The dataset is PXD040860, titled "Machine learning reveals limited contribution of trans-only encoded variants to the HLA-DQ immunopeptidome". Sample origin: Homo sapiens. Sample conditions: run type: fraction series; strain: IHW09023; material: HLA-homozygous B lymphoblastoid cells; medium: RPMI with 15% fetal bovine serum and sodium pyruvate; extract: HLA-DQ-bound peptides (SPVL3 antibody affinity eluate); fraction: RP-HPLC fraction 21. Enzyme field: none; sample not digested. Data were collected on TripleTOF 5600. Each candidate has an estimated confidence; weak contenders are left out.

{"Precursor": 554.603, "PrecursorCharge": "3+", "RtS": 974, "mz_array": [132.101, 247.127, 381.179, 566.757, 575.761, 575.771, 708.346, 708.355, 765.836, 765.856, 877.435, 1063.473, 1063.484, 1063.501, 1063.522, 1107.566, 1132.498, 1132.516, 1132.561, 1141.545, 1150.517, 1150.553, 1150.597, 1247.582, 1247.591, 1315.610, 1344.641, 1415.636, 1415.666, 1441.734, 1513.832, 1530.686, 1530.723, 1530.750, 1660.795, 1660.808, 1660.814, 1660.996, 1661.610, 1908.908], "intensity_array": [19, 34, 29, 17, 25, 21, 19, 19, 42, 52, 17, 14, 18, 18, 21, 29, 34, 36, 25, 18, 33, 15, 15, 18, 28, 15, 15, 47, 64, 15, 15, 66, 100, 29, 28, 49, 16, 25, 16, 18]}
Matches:
1. KDRWYQADSPPADL (confidence 0.99)
Chemical formula: C74H108N20O24
Cleavages seen: 7 of 13
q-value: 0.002
Residues the ladder does not order: K1-Q6, A7-D8
Annotation: 132.101 y1+ +L, 247.127 y2+ +D, 877.435 b6+, 1063.501 b8+ +AD, 1150.517 b9+ +S, 575.771 b9++, 1247.582 b10+ +P, 1344.641 b11+ +P, 1415.666 b12+ +A, 708.346 b12++, 1530.686 b13+ +D, 765.856 b13++, 1132.516 b9-H2O+, 566.757 b9-H2O++, 381.179 internal PPAD